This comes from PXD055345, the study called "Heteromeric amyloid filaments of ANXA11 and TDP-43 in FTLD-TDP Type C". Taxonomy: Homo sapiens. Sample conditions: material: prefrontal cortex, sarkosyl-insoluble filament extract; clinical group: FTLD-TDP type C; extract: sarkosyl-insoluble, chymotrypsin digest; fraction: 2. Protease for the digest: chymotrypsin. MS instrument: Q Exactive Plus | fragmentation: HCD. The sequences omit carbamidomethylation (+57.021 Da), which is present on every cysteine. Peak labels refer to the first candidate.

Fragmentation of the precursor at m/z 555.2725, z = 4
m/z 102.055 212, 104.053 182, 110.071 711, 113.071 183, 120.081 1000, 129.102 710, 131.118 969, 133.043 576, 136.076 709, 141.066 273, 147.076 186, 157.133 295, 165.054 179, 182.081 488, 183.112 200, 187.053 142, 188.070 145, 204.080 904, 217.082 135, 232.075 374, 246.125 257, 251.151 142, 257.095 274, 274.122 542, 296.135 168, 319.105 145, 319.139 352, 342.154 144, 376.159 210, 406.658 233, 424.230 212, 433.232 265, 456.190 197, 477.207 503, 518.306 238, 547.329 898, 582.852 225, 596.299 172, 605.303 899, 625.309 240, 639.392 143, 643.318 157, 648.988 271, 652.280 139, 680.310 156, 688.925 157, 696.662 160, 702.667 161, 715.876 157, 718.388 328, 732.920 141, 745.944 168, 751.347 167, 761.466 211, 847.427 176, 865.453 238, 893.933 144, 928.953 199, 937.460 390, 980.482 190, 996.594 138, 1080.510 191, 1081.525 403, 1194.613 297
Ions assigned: imm H 110.071, imm F 120.081, imm C(cam) 133.043, imm Y 136.076, y1 182.081, int CA-CO 204.080, int TD 217.082, int CA 232.075, a2 246.125, b2 274.122, int TGH 296.135, int CAS 319.105, y2 319.139, y3 376.159, y7-H2O²⁺ 424.230, y7²⁺ 433.232, y4 477.207, y15³⁺ 596.299, y5 605.303, y16³⁺ 625.309, y17³⁺ 648.988, y12²⁺ 715.876, y6 718.388, y7 865.453, y16-NH3²⁺ 928.953, y16²⁺ 937.460, y8 980.482, y9 1081.525, y10 1194.613
What it could be: {"ICASNQNHVLTDFIKTGHY": "99%"}
Elemental formula: C97H148N28O30S
Calculated monoisotopic mass: 2217.0637 Da
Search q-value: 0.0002
Protein: Threonine synthase-like 1 (THNSL1, Q8IYQ7)
Organism: Homo sapiens